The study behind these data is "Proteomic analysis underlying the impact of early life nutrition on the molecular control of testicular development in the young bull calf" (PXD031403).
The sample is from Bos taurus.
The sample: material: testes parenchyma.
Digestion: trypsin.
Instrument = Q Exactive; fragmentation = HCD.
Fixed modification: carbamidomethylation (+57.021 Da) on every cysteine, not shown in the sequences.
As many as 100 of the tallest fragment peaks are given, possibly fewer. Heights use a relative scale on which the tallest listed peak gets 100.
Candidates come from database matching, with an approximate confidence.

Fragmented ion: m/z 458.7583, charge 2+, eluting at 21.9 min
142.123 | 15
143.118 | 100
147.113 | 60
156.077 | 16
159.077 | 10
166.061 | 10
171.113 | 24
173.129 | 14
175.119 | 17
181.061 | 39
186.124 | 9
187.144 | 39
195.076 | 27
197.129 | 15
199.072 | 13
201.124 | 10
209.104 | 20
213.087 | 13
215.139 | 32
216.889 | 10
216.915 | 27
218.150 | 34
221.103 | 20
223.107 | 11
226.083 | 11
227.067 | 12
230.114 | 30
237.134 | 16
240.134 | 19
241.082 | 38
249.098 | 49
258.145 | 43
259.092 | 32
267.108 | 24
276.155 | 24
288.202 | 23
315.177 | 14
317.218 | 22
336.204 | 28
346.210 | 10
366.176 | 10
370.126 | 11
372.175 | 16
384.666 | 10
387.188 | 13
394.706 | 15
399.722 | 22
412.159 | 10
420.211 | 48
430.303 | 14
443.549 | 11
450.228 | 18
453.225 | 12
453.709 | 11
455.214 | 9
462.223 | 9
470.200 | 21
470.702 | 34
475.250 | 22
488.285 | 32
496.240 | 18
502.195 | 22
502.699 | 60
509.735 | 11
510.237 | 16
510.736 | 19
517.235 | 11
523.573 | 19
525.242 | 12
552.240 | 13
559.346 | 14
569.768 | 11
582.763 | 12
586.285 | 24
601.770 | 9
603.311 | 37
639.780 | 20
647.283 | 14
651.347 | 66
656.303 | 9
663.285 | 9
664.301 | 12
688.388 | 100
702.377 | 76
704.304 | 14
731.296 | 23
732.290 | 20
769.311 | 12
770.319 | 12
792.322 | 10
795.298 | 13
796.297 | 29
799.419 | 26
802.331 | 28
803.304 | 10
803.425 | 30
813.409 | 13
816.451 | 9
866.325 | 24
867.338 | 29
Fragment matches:
y1	147.113
y2	218.150
y4	346.210
y5	475.250
y6	603.311
y7	702.377
y8	803.425
b2	215.139
y2-NH3	201.124
y6-NH3	586.285
b2-H2O	197.129
a2	187.144
Putative IDs:
#1 LTVQEGAAK (99%)
Formula: C39H69N11O14; Theoretical neutral mass: 915.5025 Da; Precursor error: -0.5 ppm; Intensity explained: 17%; Bond coverage: 7 of 8; Species: Bos taurus; Precursor neutral mass: 915.502 Da; Residues the ladder does not order: G6-A7